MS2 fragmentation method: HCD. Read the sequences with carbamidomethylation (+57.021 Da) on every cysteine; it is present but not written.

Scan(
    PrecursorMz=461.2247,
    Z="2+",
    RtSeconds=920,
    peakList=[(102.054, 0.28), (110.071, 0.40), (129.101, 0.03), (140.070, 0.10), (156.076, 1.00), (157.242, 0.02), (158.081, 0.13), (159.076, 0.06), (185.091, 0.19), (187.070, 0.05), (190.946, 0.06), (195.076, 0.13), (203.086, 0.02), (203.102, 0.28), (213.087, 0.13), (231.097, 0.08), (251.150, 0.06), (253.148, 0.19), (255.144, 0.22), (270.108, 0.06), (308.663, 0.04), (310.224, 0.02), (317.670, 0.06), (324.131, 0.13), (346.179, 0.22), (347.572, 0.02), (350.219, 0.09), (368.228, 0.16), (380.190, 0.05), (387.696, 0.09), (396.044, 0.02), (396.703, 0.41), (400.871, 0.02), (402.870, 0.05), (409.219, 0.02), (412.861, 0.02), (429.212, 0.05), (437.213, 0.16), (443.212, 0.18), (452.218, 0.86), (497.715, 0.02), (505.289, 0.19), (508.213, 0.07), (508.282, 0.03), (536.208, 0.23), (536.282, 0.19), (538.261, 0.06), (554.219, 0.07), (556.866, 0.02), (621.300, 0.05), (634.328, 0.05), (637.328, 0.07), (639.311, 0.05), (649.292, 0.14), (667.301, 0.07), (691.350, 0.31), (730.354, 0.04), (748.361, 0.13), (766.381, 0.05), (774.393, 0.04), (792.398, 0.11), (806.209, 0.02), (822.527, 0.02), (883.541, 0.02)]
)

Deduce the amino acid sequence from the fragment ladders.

A neutral mass of 920.435 Da follows from the precursor at m/z 461.2247 with charge 2+.

Take water plus a proton (19.018) as the start and read the y series from the C-terminus:
y1 156.076: +137.058 = H
y2 255.144: +99.068 = V
y3 368.228: +113.084 = L/I
y4 505.289: +137.061 = H
y5 634.328: +129.039 = E
y6 691.350: +57.022 = G
y7 792.398: +101.048 = T
Intact peptide (MH+) less the final y ion: 129.04 = E

With a proton (1.007) as the starting point, the b ladder from the N-terminus reads:
b2 231.097: +230.090 = a mass that would fit E + T, or M + V
b 554.219: +323.122 = a mass that would fit H + W
b 667.301: +113.082 = L/I
Delta (MH+ - H2O - last b): 236.13 = a mass that would fit H + V

The peptide that matches is ETGEHLVH, with a calculated mass of 920.435 Da. Note that the steps do not separate L from I.

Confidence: very high
Annotation:
- 102.054: a(1)
- 110.071: H immonium
- 156.076: y(1)
- 159.076: TG internal
- 187.070: GE internal
- 203.102: a(2)
- 213.087: b(2)-H2O
- 231.097: b(2)
- 251.150: HL internal
- 253.148: y(4)(2+)
- 255.144: y(2)
- 270.108: b(3)-H2O
- 308.663: y(5)-H2O(2+)
- 317.670: y(5)(2+)
- 324.131: GEH internal
- 346.179: y(6)(2+)
- 350.219: y(3)-H2O
- 368.228: y(3)
- 380.190: EHL internal
- 387.696: y(7)-H2O(2+)
- 396.703: y(7)(2+)
- 437.213: GEHL internal
- 452.218: precursor-H2O(2+)
- 505.289: y(4)
- 536.208: b(5)-H2O
- 554.219: b(5)
- 634.328: y(5)
- 639.311: a(6)
- 649.292: b(6)-H2O
- 667.301: b(6)
- 691.350: y(6)
- 748.361: b(7)-H2O
- 774.393: y(7)-H2O
- 792.398: y(7)